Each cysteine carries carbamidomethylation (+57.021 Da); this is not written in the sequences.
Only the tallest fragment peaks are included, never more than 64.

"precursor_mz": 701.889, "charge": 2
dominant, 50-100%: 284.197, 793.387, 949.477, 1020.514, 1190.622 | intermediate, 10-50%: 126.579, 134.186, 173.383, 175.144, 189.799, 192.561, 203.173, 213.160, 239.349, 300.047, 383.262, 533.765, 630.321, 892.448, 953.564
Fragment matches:
630.321,y7
793.387,y8
892.448,y9
949.477,y10
1020.514,y11
1190.622,y13
213.160,b2
284.197,b3
383.262,b4
Leading candidate: VLAVAGVYGPNASGK
Conf.: very strong
Mods: none | Matched intensity: 65% | Taxon: Ferrimicrobium acidiphilum | Measured neutral mass: 1401.763 Da | Residues whose order the peaks leave open: V1-L2, G9-K15

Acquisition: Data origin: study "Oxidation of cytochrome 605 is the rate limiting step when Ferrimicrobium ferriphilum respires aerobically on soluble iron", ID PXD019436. The sample is from Ferrimicrobium acidiphilum DSM 19497. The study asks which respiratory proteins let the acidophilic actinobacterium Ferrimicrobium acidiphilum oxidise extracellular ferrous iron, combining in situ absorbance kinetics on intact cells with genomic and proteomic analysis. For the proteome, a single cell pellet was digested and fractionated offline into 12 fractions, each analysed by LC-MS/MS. Recorded for this sample: strain: DSM 19497; material: cells. Digested with trypsin. The fragmentation method was HCD, and the measurements were made on Orbitrap Fusion.